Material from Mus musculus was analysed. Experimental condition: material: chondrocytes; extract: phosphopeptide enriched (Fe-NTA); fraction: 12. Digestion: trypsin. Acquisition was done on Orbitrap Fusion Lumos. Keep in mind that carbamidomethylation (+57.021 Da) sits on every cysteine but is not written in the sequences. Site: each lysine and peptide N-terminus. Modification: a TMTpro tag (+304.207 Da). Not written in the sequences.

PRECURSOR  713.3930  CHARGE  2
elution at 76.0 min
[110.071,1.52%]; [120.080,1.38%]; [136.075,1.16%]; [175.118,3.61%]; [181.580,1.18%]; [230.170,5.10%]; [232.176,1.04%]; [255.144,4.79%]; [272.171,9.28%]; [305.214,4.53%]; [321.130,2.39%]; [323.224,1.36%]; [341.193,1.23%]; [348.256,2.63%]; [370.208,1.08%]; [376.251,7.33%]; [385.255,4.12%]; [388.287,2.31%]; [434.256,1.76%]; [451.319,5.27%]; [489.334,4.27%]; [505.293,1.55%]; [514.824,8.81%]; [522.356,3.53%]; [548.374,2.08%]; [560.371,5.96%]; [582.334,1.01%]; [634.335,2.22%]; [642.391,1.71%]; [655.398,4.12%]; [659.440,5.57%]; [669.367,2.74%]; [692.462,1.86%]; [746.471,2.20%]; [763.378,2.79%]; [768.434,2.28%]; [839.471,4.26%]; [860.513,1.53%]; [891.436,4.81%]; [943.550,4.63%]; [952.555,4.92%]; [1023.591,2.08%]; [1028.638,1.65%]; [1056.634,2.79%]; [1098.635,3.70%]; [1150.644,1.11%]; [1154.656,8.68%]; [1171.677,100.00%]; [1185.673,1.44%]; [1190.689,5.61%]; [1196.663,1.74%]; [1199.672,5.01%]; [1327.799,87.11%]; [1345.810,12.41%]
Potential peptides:
1) ALAVSGGT(ph)LPR 99%
Modified residues: phosphorylation on T8; Chemical formula: C53[13C]7H106N15[15N]2O20P; Theoretical neutral mass: 1424.7713 Da; Matched intensity: 21%; Cleavages seen: 9 of 10; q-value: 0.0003; From protein: General receptor for phosphoinositides 1-associated scaffold protein (Tamalin, Q9JJA9); Location: 69-79; Protein's organism: Mus musculus; Measured neutral mass: 1424.771 Da; Order not shown by the fragments: none
Peak identities: 175.118 (y1+) | 272.171 (y2+) | 385.255 (y3+) | 376.251 (b1+) | 489.334 (b2+) | 560.371 (b3+) | 659.440 (b4+) | 746.471 (b5+) | 860.513 (b7+) | 255.144 (y2-NH3+) | 582.334 (y6-H3PO4+) | 669.367 (y7-H3PO4+) | 768.434 (y8-H3PO4+) | 839.471 (y9-H3PO4+) | 952.555 (y10-H3PO4+) | 943.550 (b8-H3PO4+) | 1056.634 (b9-H3PO4+) | 348.256 (a1+) | 305.214 (intact tag)